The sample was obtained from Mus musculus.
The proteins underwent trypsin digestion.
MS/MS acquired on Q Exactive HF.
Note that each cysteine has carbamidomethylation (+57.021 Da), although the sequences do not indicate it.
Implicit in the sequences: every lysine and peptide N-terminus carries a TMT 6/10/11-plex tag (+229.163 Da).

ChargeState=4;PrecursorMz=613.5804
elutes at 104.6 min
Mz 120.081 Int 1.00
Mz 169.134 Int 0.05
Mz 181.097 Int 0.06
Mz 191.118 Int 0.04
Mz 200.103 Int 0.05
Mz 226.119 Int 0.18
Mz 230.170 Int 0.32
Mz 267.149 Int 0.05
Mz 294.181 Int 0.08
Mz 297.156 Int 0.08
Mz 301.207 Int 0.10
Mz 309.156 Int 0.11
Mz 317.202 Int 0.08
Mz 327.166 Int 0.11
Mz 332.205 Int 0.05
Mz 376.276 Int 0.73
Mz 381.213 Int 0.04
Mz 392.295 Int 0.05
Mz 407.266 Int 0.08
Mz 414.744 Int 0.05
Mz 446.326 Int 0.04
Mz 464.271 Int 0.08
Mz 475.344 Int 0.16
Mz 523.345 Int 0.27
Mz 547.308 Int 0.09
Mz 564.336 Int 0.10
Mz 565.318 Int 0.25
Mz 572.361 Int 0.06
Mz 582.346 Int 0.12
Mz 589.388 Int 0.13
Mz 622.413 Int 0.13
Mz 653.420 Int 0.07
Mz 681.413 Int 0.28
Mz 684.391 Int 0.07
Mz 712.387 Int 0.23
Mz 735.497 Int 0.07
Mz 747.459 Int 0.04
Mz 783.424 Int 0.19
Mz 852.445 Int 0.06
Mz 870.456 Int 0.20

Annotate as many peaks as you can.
[(120.081, "imm. F"), (230.170, "intact tag"), (309.156, "int. PTQ-H2O"), (317.202, "b1"), (327.166, "int. PTQ"), (376.276, "y1"), (464.271, "b2"), (475.344, "y2"), (547.308, "b3-H2O"), (565.318, "b3"), (572.361, "y3-NH3"), (589.388, "y3"), (684.391, "a4"), (712.387, "b4"), (747.459, "y5"), (783.424, "b5"), (852.445, "b6-H2O"), (870.456, "b6")]

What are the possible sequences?
SFTFASPTQVFFDSANVK (confidence 0.99)

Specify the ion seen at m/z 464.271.
Identity of m/z 464.271: b2 - the first 2 residues (SF), charge 1+.

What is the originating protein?
ATP synthase F(1) complex subunit delta, mitochondrial (Atp5f1d, Q9D3D9), residues 39 to 56.